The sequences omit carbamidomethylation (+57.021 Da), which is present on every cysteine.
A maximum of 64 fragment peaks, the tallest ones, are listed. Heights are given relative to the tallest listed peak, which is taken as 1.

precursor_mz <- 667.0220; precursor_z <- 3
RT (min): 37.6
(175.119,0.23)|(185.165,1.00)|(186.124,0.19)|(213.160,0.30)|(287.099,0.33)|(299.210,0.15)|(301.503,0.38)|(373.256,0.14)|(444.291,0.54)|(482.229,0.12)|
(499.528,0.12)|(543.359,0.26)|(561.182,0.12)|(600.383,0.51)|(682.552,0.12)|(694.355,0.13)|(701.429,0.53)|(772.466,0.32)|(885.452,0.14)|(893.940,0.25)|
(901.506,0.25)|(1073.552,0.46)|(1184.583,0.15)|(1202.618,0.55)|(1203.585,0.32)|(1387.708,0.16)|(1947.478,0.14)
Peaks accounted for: a2 at 185.165 | y12 at 1202.618 | y4 at 444.291 | y7 at 701.429 | y6 at 600.383 | y11 at 1073.552 | int(DGN) at 287.099 | y8 at 772.466 | b2 at 213.160 | y5 at 543.359 | y18++ at 893.940 | y9 at 901.506 | y1 at 175.119 | int(GK) at 186.124 | y14 at 1387.708 | y12-H2O at 1184.583 | int(LGK) at 299.210 | y3 at 373.256 | y14++ at 694.355 | b5-NH3 at 482.229
ID: VLDGNLGKEGDEATGVAVVR
How sure: high, 99%
Mods: none; Calculated mass: 1998.0382 Da; Intensity explained: 83%; Cleavages seen: 12 of 19; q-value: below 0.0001; Neutral mass: 1998.044 Da

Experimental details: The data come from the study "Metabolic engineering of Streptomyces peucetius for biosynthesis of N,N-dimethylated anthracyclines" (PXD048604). Sample source (organism): Streptomyces peucetius subsp. caesius. The industrial Streptomyces peucetius strain G001 was engineered with aclarubicin and rhodomycin pathway genes and a dnrS deletion to produce N,N-dimethylated anthracyclines. Label-free quantitative proteomics of the engineered strain MAG304, grown in E1 medium and harvested after 2, 3 or 4 days, was used to check whether the P450 DoxA is abundant enough. enzyme=trypsin. The fragmentation method was HCD, and the measurements were made on Q Exactive HF.